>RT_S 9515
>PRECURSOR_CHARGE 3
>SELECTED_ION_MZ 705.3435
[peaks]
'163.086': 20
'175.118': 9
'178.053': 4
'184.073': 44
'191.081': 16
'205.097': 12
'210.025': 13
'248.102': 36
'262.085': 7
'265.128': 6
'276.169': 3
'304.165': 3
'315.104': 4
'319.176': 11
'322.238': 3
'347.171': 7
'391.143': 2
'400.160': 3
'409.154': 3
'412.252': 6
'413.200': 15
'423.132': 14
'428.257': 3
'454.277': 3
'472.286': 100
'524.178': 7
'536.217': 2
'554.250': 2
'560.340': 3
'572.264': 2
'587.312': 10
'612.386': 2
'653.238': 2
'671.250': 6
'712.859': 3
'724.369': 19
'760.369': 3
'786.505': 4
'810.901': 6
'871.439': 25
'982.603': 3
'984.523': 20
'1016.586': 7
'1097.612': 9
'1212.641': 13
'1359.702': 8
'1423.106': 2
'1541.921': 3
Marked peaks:
a1+ 163.086
y1+ 175.118
b1+ 191.081
b2+ 248.102
int(TC(cam)) 262.085
int(GVF) 304.165
a3+ 319.176
b3+ 347.171
int(FTC(cam)-H2O) 391.143
int(FHD) 400.160
int(FTC(cam)) 409.154
int(DPTV) 413.200
int(C(cam)FD) 423.132
y4-H2O+ 454.277
y4+ 472.286
int(TC(cam)FD) 524.178
int(C(cam)FDI) 536.217
y5+ 587.312
y6+ 724.369
y12++ 760.369
y13++ 810.901
y7+ 871.439
y8+ 984.523
y9+ 1097.612
y10+ 1212.641
y11+ 1359.702
Best hit: (carb)-FGVFTC(cam)FDILFHDPTVR, 90%
Modifications: carbamylation on the N-terminus and carbamidomethylation on C6
Molecular formula: C99H140N24O26S
Cleavages seen: 14 of 16
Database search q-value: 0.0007
Protein: Biotinidase (LOC106570600, A0A1S3M651)
Position in protein: 220-236
Species: Salmo salar
Stretches of unproven order: P14-V16

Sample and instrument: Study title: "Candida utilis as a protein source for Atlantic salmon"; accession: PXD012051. Source species: Salmo salar. Sample conditions: material: blood plasma. Protease for the digest: trypsin. MS/MS acquired on Q Exactive.